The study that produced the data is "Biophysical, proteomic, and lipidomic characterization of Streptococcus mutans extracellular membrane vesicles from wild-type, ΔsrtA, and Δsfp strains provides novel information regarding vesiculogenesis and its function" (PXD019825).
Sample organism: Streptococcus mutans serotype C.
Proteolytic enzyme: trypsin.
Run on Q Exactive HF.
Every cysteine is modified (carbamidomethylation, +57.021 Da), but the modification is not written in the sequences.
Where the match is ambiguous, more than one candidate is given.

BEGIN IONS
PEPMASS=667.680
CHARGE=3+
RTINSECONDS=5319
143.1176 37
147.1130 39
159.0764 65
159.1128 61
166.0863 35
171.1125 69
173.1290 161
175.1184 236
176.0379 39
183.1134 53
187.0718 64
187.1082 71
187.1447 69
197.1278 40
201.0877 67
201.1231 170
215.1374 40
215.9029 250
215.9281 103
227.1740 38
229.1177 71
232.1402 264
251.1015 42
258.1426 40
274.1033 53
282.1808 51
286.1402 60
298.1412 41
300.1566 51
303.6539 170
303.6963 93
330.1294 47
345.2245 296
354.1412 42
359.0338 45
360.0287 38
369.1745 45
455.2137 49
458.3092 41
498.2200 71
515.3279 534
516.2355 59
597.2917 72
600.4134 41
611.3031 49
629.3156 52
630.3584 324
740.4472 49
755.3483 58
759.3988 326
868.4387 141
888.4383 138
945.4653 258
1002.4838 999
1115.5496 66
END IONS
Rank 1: ISVEAEVGTIGGEEDGIIGR
Assignment confidence: firm, 99%
Calculated mass: 2000.0062 Da | Intensity explained: 77% | Backbone bonds with an ion: 12 of 19 | Protein: Fructose-bisphosphate aldolase (fba, Q9ZES7) | Location: 31-50 | Observed mass: 2000.018 Da | Specificity: one end was not made by the enzyme | Residues whose order the peaks leave open: I1-S2, V3-E6, V7-I10
Peak assignments: 143.1176: internal-IG-CO | 159.0764: internal-GT | 159.1128: internal-SV-CO | 171.1125: internal-IG | 173.1290: a2+ | 175.1184: y1+ | 183.1134: b2-H2O+ | 187.0718: internal-GE | 187.1082: internal-SV | 187.1447: internal-TI-CO | 197.1278: internal-TI-H2O | 201.0877: internal-EA | 201.1231: b2+ | 215.1374: internal-TI | 227.1740: internal-II | 229.1177: internal-VE | 232.1402: y2+ | 258.1426: internal-VGT | 282.1808: b3-H2O+ | 286.1402: internal-EVG | 300.1566: internal-VEA | 330.1294: internal-EAE | 345.2245: y3+ | 458.3092: y4+ | 515.3279: y5+ | 611.3031: b6-H2O+ | 629.3156: b6+ | 630.3584: y6+ | 759.3988: y7+ | 868.4387: b9-H2O+ | 888.4383: y8+ | 945.4653: y9+ | 1002.4838: y10+